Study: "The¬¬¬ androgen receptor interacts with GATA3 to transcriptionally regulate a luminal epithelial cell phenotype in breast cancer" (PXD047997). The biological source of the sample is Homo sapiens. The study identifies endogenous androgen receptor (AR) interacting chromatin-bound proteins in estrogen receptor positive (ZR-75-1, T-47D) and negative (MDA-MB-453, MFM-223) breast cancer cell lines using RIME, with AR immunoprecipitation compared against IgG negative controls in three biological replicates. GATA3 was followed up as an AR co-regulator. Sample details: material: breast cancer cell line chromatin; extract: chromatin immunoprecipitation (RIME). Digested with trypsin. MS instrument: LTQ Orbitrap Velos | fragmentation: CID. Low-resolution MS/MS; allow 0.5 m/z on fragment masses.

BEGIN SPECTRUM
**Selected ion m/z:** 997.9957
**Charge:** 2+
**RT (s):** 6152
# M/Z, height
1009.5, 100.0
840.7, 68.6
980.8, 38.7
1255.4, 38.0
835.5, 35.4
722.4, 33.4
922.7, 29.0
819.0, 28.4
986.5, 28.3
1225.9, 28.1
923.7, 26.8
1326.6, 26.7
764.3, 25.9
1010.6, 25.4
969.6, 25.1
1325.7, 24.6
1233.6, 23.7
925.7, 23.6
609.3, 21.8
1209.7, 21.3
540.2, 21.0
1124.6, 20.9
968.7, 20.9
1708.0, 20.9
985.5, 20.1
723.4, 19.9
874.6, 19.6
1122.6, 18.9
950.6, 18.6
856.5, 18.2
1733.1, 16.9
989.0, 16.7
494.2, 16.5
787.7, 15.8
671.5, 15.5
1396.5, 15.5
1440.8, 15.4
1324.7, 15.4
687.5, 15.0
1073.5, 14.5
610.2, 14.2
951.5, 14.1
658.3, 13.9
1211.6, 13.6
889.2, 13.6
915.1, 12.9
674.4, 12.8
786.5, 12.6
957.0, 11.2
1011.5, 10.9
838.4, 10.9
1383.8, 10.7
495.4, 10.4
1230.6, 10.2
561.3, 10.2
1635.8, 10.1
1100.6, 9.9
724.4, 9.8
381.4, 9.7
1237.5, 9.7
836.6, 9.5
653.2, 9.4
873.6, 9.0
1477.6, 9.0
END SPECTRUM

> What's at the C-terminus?
Lysine [K].

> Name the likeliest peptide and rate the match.
SIDLEIDSLSSLLDDMTK, high, 99%

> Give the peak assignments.
mz,ion
1009.5,y9+
840.7,y15++
835.5,y7+
722.4,y6+
986.5,b9+
1010.6,y9+ M+1
609.3,y5+
1209.7,y11+
540.2,b5-H2O+
723.4,y6+ M+1
1122.6,y10+
989.0,precursor-H2O++
494.2,y4+
671.5,b6+
1324.7,y12+
1073.5,b10+
786.5,b7+
836.6,y7+ M+1
873.6,b8+

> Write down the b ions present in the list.
b6, b7, b8, b9 and b10.

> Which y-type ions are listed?
y4, y5, y6, y7, y9, y10, y11, y12 and y15.